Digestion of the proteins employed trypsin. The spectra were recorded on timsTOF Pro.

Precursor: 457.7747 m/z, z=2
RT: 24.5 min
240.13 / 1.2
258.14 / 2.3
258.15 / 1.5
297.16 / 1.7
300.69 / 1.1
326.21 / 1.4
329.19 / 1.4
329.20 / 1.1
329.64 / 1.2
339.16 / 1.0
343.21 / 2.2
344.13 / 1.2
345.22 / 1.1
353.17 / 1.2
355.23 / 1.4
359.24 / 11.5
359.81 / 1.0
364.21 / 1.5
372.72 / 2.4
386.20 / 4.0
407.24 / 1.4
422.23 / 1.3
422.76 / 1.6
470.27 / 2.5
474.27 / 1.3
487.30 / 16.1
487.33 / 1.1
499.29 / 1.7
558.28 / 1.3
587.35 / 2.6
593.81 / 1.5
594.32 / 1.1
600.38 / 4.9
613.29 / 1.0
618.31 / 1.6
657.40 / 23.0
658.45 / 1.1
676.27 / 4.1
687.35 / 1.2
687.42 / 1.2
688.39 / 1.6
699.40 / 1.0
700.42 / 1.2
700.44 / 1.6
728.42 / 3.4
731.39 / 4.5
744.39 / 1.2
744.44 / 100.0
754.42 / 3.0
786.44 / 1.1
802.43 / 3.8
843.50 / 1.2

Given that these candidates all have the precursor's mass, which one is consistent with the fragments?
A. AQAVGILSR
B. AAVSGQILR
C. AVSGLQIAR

C, which is AVSGLQIAR. A count of matched b and y ions gives 1 for A, 2 for B and 10 for C.

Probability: 99%
Peak labels: 240.13 = b3-H2O, 258.14 = b3, 297.16 = b4-H2O, 300.69 = y5^2, 329.20 = y6^2, 355.23 = int. LQI, 359.24 = y3, 364.21 = y7-NH3^2, 372.72 = y7^2, 386.20 = int. SGLQ, 470.27 = y4-NH3, 487.30 = y4, 600.38 = y5, 657.40 = y6, 744.44 = y7, 843.50 = y8